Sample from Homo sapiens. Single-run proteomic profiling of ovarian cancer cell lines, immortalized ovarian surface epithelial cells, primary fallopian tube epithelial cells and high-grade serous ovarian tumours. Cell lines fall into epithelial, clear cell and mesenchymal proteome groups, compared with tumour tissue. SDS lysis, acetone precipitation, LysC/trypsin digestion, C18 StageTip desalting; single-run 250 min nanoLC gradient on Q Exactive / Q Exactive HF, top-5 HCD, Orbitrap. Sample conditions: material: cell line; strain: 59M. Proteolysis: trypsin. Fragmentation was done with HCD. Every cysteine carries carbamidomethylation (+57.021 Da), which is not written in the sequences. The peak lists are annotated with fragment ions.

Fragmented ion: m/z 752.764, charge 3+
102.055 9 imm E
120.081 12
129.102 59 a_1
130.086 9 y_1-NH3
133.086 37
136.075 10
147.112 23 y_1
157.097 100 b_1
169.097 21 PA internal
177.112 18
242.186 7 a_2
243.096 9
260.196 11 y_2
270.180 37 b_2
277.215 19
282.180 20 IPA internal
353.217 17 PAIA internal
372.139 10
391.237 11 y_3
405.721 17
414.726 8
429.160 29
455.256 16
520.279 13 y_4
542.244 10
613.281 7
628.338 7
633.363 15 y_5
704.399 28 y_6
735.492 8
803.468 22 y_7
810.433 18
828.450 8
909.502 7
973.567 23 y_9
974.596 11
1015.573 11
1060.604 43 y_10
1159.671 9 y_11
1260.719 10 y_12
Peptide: [Carbamyl]-IIPAIATTTATVSGLVALEMIK
Conf.: 99%
Also possible: n/a
Modified residues: carbamylation on the N-terminus
Explained intensity: 64%
Protein match: Ubiquitin-like modifier-activating enzyme 6 (UBA6, A0AVT1)
Location: 890-911
Taxon: Homo sapiens